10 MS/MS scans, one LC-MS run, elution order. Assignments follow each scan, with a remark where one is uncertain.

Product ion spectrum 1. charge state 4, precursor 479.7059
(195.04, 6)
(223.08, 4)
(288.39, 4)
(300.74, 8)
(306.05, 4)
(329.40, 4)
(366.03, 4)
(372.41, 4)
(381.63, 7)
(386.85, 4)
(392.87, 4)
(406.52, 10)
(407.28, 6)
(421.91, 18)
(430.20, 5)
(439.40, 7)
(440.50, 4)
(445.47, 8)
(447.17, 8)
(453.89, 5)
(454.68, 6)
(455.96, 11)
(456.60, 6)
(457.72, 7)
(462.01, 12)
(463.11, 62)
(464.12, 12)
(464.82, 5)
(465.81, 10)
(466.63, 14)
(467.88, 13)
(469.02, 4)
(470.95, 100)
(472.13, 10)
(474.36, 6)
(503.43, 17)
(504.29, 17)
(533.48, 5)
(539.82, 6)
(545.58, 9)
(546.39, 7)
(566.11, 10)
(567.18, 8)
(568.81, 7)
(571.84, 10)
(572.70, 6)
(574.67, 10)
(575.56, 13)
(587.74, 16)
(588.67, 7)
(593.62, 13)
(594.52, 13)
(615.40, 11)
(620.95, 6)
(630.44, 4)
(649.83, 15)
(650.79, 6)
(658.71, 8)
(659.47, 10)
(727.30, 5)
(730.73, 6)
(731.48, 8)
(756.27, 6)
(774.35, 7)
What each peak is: y5 (463.11) | y9^2 (503.43) | y10^2 (571.84) | y11^2 (615.40) | y12^2 (658.71) | y14^2 (730.73) | y16^3 (545.58) | y17^3 (574.67) | y18^3 (593.62) | b2 (195.04) | b12^2 (566.11) | b14^2 (727.30) | y12-H2O^2 (649.83) | b10-H2O^2 (447.17) | b5 or b10^2 (455.96) | y5 13C (464.12)
Peptide matches:
1) HGSSSGSSSHYGQH(cam)GSGSR, 0.65
2) HGSSSGSSSH(cam)YGQHGSGSR, 0.20

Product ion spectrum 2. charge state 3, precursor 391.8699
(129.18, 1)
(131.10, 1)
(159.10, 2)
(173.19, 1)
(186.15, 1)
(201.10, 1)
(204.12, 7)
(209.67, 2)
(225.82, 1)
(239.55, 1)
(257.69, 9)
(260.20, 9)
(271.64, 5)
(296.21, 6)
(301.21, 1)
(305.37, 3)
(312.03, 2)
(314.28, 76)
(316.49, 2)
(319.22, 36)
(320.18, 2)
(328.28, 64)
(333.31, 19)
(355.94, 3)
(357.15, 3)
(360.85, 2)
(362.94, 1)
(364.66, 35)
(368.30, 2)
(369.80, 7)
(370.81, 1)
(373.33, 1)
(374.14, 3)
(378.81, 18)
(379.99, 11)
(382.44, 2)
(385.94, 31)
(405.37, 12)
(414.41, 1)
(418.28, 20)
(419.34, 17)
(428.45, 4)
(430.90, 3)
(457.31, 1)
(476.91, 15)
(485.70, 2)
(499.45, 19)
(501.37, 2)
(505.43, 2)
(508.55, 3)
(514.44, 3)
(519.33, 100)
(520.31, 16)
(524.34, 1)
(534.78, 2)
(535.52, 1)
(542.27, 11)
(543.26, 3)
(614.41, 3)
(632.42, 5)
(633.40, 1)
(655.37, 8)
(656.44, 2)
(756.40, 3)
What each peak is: y2 (204.12) | y3 (319.22) | y4 (418.28) | y5 (519.33) | y5^2 (260.20) | y6 (632.42) | y9^2 (508.55) | b2 (159.10) | b3 (296.21) | b5 (542.27) | b5^2 (271.64) | b6 (655.37) | b6^2 (328.28) | b7 (756.40) | b7^2 (378.81) | b8^2 (428.45) | b9^2 (485.70) | b10^2 (514.44) | y6-H2O (614.41) | y9-H2O^2 (499.45) | b9-H2O^2 (476.91) | precursor-H2O^3 (385.94) | y5 13C (520.31) | b5 13C (543.26) | y6 13C (633.40) | b6 13C (656.44)
Peptide matches:
1) SAHM(ox)VLTVN(deam)GK, 0.99
Mods: oxidation on M4 and deamidation on N9
Mass error: +1.6 ppm
Bond coverage: 8 of 10
Residues whose order the peaks leave open: S1-A2, M4-V5

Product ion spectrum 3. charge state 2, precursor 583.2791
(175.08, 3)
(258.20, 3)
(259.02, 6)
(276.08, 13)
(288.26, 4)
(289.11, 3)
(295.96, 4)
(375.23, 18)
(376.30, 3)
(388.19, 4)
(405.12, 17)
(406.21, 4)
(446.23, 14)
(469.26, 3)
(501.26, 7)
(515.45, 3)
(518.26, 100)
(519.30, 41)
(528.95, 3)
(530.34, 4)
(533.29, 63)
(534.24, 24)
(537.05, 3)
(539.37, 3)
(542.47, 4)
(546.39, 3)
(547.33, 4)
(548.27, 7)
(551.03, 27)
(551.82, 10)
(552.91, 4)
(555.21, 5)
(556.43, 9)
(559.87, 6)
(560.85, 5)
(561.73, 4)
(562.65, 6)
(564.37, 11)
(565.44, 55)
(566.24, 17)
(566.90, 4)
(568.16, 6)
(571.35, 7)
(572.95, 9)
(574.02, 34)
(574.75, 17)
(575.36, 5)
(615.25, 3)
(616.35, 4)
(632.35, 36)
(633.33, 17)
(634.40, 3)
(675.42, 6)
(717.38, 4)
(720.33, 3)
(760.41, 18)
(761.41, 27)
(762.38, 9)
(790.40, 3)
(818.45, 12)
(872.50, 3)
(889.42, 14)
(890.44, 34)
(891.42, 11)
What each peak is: y1 (175.08) | y2 (288.26) | y3 (375.23) | y4 (446.23) | y5 (533.29) | y6 (632.35) | y7 (761.41) | y8 (890.44) | b2 (276.08) | b3 (405.12) | b6 (720.33) | y8-H2O (872.50) | b2-NH3 (259.02) | b3-NH3 (388.19) | precursor-H2O^2 (574.02) | y3 13C (376.30) | b3 13C (406.21) | y7 13C (762.38) | y8 13C (891.42)
Peptide matches:
1) M(ox)QEQ(deam)VSASLR, 0.95
Mods: oxidation on M1 and deamidation on Q4
Mass error: -0.7 ppm
Bond coverage: 8 of 9
Residues whose order the peaks leave open: M1-Q2

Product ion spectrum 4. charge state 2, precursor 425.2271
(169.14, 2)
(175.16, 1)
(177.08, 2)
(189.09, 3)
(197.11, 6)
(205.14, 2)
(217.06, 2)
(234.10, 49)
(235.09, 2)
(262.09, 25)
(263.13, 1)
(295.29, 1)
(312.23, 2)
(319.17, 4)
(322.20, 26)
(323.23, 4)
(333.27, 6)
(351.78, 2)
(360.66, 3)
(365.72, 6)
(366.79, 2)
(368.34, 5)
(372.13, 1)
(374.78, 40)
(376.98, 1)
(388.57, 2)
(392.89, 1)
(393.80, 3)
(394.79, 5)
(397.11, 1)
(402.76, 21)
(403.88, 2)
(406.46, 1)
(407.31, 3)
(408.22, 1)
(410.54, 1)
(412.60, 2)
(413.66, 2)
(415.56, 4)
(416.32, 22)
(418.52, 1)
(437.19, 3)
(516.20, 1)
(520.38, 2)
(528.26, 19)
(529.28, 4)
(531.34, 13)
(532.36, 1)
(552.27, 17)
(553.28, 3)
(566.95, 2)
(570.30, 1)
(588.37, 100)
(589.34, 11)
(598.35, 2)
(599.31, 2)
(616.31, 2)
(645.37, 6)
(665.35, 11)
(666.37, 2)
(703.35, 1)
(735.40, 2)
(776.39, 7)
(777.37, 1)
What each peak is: y3 (333.27) | y5 (531.34) | y6 (588.37) | y7 (735.40) | y7^2 (368.34) | b2 (262.09) | b3 (319.17) | b6 (616.31) | a2 or y2 (234.10) | y5 13C (532.36) | y6 13C (589.34)
Peptide matches:
1) (cam)-GFGPTVSK, 0.70

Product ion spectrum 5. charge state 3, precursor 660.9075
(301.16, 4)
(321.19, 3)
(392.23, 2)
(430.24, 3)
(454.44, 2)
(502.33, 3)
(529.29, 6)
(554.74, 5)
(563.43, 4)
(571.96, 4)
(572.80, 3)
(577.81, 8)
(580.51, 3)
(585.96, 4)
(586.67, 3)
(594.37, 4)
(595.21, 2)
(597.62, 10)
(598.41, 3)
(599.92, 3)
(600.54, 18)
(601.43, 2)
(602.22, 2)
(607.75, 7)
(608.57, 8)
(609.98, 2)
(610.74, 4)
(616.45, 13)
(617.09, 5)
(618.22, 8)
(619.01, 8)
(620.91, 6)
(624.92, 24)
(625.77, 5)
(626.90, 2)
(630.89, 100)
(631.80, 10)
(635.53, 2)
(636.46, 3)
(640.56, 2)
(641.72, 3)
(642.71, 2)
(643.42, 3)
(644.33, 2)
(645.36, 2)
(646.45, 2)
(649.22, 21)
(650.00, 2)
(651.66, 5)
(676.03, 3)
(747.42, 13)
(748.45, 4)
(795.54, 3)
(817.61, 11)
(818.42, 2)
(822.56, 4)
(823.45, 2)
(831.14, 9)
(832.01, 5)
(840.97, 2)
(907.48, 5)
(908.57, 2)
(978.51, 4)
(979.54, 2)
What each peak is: y3 (301.16) | y4 (430.24) | y5 (529.29) | y6 (600.54) | y7 (747.42) | y8 (907.48) | y9 (978.51) | y15^2 (831.14) | y6 13C (601.43) | y7 13C (748.45) | y8 13C (908.57) | y9 13C (979.54)
Peptide matches:
1) C(cam)C(cam)AADDKEAC(cam)FAVEGPK with an iron(III) ion in place of three protons (+52.911 Da); the site is not settled, 0.90

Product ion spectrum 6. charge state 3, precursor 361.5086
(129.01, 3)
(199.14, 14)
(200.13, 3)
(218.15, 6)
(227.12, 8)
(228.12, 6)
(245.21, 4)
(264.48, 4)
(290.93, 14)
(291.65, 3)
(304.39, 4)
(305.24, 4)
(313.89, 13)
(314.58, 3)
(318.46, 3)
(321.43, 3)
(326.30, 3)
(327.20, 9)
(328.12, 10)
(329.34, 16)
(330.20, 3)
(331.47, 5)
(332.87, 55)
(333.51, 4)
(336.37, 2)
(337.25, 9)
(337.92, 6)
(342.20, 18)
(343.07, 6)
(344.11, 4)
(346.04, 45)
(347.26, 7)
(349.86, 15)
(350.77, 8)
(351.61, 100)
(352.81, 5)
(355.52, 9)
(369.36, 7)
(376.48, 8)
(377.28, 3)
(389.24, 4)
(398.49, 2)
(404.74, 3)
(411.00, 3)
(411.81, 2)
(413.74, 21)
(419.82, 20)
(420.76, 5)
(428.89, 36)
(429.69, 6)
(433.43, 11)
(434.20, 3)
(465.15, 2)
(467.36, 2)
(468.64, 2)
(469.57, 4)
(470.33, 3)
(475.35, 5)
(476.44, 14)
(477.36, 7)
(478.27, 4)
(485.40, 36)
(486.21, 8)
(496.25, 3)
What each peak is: y3 (346.04) | y7^2 (428.89) | y8^2 (485.40) | b2 (227.12) | b3 (313.89) | b7^2 (433.43) | y3-H2O (328.12) | a2 (199.14) | precursor-H2O^3 (355.52)
Peptide matches:
1) LLSQLEQAK and an iron(III) ion in place of three protons (+52.911 Da), position not fixed by the fragments, 0.90

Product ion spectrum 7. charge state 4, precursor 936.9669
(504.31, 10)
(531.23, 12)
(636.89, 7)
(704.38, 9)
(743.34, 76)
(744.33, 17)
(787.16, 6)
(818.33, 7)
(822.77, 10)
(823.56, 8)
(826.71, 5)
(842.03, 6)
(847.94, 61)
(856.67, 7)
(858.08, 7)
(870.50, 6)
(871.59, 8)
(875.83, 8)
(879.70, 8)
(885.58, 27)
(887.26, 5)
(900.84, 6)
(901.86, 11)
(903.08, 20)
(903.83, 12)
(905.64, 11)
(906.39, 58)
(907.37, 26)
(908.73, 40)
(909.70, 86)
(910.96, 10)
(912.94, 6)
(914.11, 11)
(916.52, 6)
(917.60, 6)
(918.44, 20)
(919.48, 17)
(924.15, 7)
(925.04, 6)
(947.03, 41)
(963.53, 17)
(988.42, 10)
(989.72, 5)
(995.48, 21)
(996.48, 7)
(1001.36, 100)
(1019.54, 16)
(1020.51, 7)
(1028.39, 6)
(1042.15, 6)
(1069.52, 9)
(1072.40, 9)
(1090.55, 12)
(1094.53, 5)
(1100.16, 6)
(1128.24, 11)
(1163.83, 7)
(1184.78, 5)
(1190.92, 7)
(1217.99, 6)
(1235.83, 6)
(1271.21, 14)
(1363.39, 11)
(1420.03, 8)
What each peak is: y5 (531.23) | y7 (743.34) | y8 (906.39) | y9 (1019.54) | y10 (1090.55) | b18^2 (914.11) | b19^2 (963.53) | b22^2 (1128.24) | b25^2 (1271.21) | b25^3 (847.94) | b26^3 (885.58) | b27^2 (1363.39) | b28^3 (947.03) | b29^3 (1001.36) | b21-H2O^2 (1069.52) | y7 13C (744.33) | y8 13C (907.37) | y9 13C (1020.51)
Peptide matches:
1) SAGYHGVTDDLRPGGPVM(ox)VETVSQAIALYPDPSTAR picked at isotope +1, 0.85
Mods: oxidation on M18
Bond coverage: 9 of 35
Residues whose order the peaks leave open: S1-M18, E20-V22, S23-A25, P30-D31, P32-R36

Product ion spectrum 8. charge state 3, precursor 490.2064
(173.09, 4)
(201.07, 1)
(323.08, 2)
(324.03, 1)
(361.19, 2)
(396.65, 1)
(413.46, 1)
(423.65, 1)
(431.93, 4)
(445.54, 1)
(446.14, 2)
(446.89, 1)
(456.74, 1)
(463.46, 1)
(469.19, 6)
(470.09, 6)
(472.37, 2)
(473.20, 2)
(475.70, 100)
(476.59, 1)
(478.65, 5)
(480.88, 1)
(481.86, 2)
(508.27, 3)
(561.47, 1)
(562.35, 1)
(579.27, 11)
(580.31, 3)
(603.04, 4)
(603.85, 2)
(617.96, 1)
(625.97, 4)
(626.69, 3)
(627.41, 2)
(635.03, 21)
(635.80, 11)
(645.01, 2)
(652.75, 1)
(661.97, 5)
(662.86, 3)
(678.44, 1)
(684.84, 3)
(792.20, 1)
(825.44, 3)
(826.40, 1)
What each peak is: y4 (508.27) | y5 (579.27) | y7 (825.44) | y10^2 (635.03) | b11^2 (661.97) | a2 (173.09) | y5 13C (580.31) | y7 13C (826.40)
Peptide matches:
1) TVM(ox)ENFVAFVDK and an iron(III) ion in place of three protons (+52.911 Da), position not fixed by the fragments, 0.90

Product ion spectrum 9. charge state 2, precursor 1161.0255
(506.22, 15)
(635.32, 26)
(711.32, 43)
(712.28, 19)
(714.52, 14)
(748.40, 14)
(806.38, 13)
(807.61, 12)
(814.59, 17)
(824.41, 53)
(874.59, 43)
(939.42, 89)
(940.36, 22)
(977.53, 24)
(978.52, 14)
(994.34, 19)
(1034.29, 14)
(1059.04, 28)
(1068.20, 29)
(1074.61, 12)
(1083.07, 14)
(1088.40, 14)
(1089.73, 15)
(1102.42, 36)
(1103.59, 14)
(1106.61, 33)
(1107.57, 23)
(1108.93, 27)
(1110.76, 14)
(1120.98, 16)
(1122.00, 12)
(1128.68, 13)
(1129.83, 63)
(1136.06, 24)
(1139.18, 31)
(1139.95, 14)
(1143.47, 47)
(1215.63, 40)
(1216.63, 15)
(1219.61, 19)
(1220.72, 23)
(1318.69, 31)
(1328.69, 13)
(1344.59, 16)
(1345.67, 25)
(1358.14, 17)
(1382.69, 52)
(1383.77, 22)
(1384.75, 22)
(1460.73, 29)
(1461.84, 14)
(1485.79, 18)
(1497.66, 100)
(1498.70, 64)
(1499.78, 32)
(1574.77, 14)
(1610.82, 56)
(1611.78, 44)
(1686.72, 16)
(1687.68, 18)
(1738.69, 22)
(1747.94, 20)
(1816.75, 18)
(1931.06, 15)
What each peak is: y4 (506.22) | y5 (635.32) | y6 (748.40) | y8 (977.53) | y9 (1106.61) | y10 (1219.61) | y11 (1382.69) | y12 (1497.66) | y13 (1610.82) | y14 (1747.94) | y14^2 (874.59) | y17^2 (1068.20) | b6 (711.32) | b7 (824.41) | b8 (939.42) | b9 (1102.42) | b10 (1215.63) | b11 (1344.59) | b14 (1686.72) | y17-H2O^2 (1059.04) | b7-H2O (806.38) | b6 13C (712.28) | b8 13C (940.36) | y8 13C (978.52) | b9 13C (1103.59) | y9 13C (1107.57) | b10 13C (1216.63) | y11 13C (1383.77) | y12 13C (1498.70) | y13 13C (1611.78) | b14 13C (1687.68)
Peptide matches:
1) ADEEEHIDYLETQLELMDK, 0.99
Mods: none
Mass error: -2.3 ppm
Bond coverage: 11 of 18
Peptide ends: one end was not made by the enzyme
Residues whose order the peaks leave open: A1-D2, T12-Q13, L16-K19

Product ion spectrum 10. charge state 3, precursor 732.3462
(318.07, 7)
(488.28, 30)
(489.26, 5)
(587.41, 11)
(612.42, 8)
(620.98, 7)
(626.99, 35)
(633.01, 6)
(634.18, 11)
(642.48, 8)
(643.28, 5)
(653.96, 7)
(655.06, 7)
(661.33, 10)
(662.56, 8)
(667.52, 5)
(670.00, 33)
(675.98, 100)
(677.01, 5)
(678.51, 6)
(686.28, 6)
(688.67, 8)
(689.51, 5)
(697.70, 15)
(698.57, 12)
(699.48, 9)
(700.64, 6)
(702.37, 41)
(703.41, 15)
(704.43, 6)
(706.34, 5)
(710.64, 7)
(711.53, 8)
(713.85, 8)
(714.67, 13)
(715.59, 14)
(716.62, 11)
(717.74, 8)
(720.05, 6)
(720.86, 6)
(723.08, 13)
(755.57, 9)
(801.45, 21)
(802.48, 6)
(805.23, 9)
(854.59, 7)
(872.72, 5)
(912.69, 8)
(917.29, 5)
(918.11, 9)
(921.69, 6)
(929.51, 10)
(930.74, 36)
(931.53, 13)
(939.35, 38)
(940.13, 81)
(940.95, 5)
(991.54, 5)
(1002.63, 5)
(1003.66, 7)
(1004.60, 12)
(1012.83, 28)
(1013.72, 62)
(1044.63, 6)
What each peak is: y4 (488.28) | y6 (702.37) | y7 (801.45) | y9 (929.51) | y10 (1044.63) | y12^2 (642.48) | y14^2 (755.57) | y18^2 (939.35) | y19^2 (1012.83) | b9 (912.69) | b14^2 (697.70) | y5 or b6 (587.41) | y15^2 or b16^2 (805.23) | y4 13C (489.26) | y6 13C (703.41) | y7 13C (802.48)
Peptide matches:
1) GIFPTAVIIDADGAVDVPESR plus an iron(III) ion in place of three protons (+52.911 Da), site not determined, 0.90

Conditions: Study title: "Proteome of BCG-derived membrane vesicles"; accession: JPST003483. Sample organism: Mycobacterium tuberculosis variant bovis BCG. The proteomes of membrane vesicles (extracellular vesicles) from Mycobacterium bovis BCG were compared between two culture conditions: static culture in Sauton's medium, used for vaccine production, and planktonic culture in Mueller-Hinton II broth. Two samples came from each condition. Sample details: strain: BCG; material: membrane vesicles; extract: SDS-PAGE in-gel tryptic digest. Protein digestion was performed with trypsin. Analysis was carried out on LTQ Orbitrap Velos Pro. Fragment masses are of low resolution, good to about 0.5 m/z.